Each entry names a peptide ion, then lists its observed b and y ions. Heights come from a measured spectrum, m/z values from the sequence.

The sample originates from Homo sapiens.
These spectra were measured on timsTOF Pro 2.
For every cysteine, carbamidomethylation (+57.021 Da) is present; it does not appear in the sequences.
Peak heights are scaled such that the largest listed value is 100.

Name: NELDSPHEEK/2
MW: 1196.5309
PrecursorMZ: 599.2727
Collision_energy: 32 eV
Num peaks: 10
244.0928 98 b2+
276.1554 17 y2+
405.1980 17 y3+
472.2038 54 b4+
542.2569 38 y4+
559.2358 44 b5+
639.3097 97 y5+
726.3417 41 y6+
841.3687 100 y7+
954.4527 46 y8+

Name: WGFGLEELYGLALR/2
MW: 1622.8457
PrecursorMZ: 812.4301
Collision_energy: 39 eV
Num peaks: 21
244.1080 33 b2+
288.2030 18 y2+
359.2401 29 y3+
391.1765 36 b3+
448.1979 35 b4+
472.3242 19 y4+
529.3456 68 y5+
561.2820 46 b5+
690.3246 28 b6+
692.4090 100 y6+
805.4930 50 y7+
819.3672 23 b7+
932.4512 22 b8+
934.5356 50 y8+
1063.5782 24 y9+
1095.5145 19 b9+
1152.5360 8 b10+
1176.6624 8 y10+
1233.6837 20 y11+
1380.7522 12 y12+
1437.7737 7 y13+

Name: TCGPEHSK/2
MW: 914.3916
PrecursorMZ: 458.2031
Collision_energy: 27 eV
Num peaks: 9
234.1448 47 y2+
262.0856 37 b2+
319.1071 23 b3+
371.2037 29 y3+
500.2463 25 y4+
597.2991 62 y5+
654.3206 100 y6+
682.2614 24 b6+
814.3512 65 y7+

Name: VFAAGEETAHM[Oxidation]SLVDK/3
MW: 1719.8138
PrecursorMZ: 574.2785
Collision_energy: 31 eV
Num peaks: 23
247.1441 32 b2+
262.1397 39 y2+
318.1812 23 b3+
361.2082 21 y3+
389.2183 7 b4+
458.7315 28 y8++
474.2922 18 y4+
507.2380 27 b10++
509.2553 33 y9++
561.3243 30 y5+
573.7766 39 y10++
575.2824 34 b6+
666.8087 41 y12++
702.3272 65 y13++
708.3597 29 y6+
730.3480 21 b14++
737.8458 100 y14++
787.8614 7 b15++
811.3799 44 y15++
845.4186 21 y7+
916.4557 7 y8+
1017.5034 29 y9+
1403.6471 7 y13+

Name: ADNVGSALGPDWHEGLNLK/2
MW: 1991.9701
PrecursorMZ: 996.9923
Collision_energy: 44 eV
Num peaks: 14
301.1143 55 b3+
374.2398 33 y3+
457.2041 36 b5+
487.3239 78 y4+
544.3453 52 y5+
615.2733 100 b7+
673.3879 30 y6+
728.3574 42 b8+
785.3788 39 b9+
810.4468 58 y7+
996.5261 59 y8+
997.4585 14 b11+
1265.6273 16 y11+
1378.7114 70 y12+

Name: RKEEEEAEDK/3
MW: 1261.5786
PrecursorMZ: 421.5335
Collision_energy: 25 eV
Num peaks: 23
207.6266 17 b3++
262.1397 71 y2+
272.1479 17 b4++
285.2033 19 b2+
336.6692 74 b5++
360.6559 8 y6++
391.1823 60 y3+
401.1905 28 b6++
414.2459 48 b3+
436.7090 8 b7++
462.2195 100 y4+
501.2303 21 b8++
543.2885 17 b4+
553.7460 34 y9++
558.7438 77 b9++
591.2620 39 y5+
672.3311 43 b5+
720.3046 25 y6+
801.3737 26 b6+
849.3472 24 y7+
872.4108 18 b7+
978.3898 4 y8+
1001.4534 14 b8+

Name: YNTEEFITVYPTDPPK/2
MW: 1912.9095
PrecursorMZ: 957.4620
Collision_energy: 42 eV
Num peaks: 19
244.1656 14 y2+
278.1135 26 b2+
341.2183 60 y3+
379.1612 36 b3+
456.2453 14 y4+
508.2038 25 b4+
557.2930 16 y5+
637.2464 47 b5+
654.3457 100 y6+
784.3148 54 b6+
817.4091 88 y7+
897.3989 21 b7+
916.4775 34 y8+
998.4465 34 b8+
1017.5251 73 y9+
1097.5150 25 b9+
1130.6093 7 y10+
1260.5782 6 b10+
1277.6776 5 y11+